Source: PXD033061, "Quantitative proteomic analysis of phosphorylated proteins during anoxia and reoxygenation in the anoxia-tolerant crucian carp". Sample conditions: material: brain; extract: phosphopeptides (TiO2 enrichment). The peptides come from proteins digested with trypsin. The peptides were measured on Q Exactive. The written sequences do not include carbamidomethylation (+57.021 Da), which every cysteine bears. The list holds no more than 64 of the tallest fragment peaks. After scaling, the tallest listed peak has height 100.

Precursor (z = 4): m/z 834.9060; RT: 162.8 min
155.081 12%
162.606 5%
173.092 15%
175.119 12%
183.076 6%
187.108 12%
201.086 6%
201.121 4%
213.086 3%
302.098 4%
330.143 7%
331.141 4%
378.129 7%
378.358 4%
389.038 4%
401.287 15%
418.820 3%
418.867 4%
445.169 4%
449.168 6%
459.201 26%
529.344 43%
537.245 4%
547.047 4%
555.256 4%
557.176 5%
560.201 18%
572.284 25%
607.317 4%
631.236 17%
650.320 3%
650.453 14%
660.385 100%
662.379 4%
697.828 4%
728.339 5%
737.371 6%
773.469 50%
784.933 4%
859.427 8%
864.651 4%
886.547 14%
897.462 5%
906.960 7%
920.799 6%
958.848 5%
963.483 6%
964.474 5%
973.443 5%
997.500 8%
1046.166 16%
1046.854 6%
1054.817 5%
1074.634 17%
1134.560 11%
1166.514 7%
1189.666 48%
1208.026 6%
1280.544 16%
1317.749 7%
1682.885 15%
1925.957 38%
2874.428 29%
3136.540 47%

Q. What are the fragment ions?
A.
175.119 → y1
401.287 → y3
529.344 → y4
660.385 → y5
773.469 → y6
886.547 → y7
1074.634 → y9
1189.666 → y10
1317.749 → y11
1682.885 → y14
1925.957 → y16
963.483 → y16++
1134.560 → y19++
2874.428 → y25
3136.540 → y27
1046.166 → y27+++
201.086 → b2
897.462 → y15-H2O++
183.076 → b2-H2O
330.143 → b3-H2O
445.169 → b4-H2O
560.201 → b5-H2O
631.236 → b6-H2O
1166.514 → b11-H2O
1280.544 → b12-H2O
173.092 → a2
302.098 → int DDA
378.129 → int FDD
449.168 → int AFDD

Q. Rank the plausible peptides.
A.
  EAFDDAIGHLDNLNEDSYKDSTLIMQLLR | 99%

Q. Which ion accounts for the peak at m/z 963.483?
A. Peak m/z 963.483 -> y16++: the last 16 residues (NEDSYKDSTLIMQLLR), charge 2+.

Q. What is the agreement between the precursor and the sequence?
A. We calculate m/z 834.9068, so the error is -0.9 ppm.

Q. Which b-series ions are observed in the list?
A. b2.

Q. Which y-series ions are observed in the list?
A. y1, y3, y4, y5, y6, y7, y9, y10, y11, y14, y16, y19, y25 and y27.